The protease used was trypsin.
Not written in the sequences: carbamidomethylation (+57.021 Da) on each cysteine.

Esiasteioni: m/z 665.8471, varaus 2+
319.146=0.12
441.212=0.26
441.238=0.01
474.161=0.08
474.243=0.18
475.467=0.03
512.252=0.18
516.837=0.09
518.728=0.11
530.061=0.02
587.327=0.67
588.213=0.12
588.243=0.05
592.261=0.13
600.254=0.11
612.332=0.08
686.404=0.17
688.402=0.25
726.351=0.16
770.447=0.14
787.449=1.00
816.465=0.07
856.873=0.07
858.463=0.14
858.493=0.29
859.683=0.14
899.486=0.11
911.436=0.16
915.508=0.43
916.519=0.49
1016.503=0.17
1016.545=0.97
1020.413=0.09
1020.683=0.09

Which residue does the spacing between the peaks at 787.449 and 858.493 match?
Measured gap 71.044 versus residue mass 71.037: a match to alanine (A).

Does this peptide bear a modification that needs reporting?
None.

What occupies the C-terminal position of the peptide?
R, that is, arginine.

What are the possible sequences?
{"DAGATGATVINNAR": "99%"}

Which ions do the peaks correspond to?
474.243 = y4, 587.327 = y5, 686.404 = y6, 726.351 = b9-H2O, 787.449 = y7, 858.493 = y8, 915.508 = y9, 916.519 = y9 isotope, 1016.545 = y10